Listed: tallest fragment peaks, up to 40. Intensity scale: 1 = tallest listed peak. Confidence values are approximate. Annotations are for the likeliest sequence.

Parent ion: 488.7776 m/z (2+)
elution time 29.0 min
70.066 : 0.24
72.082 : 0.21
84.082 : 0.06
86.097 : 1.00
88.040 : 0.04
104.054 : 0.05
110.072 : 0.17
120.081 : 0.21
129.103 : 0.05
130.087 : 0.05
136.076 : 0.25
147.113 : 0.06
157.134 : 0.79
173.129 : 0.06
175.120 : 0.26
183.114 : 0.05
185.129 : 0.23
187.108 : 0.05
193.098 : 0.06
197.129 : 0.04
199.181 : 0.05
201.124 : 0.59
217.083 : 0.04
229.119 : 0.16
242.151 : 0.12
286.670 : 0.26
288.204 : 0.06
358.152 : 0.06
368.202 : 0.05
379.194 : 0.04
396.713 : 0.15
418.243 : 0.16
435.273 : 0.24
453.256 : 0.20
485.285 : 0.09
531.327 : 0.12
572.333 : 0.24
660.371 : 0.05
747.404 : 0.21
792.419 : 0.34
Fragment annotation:
86.097	Imm-L/I
110.072	Imm-H
120.081	Imm-F
136.076	Imm-Y
157.134	a2
175.120	y1
185.129	b2
242.151	b3
286.670	y4++
288.204	y2
358.152	internal GYH
368.202	y5++
396.713	y6++
418.243	y3-NH3
435.273	y3
453.256	y7++
572.333	y4
792.419	y6
Putative peptide: ALGYHFLR
Est. probability: 99%
Mods: none | Chemical formula: C47H69N13O10 | Monoisotopic mass: 975.5290 Da | Source protein: UV-stimulated scaffold protein A (UVSSA, Q2YD98) | Order not fixed by the main ion series: none

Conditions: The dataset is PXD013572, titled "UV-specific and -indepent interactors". The sample originates from Homo sapiens. Recorded for this sample: strain: U2OS Flp-In/T-REx; material: cells, chromatin-enriched fraction; treatment: UV-C irradiation; dose: 20 J/m2; time: 1 h after UV; medium: DMEM with 10% fetal bovine serum. The peptides result from digestion with trypsin. MS instrument: Q Exactive | fragmentation: HCD.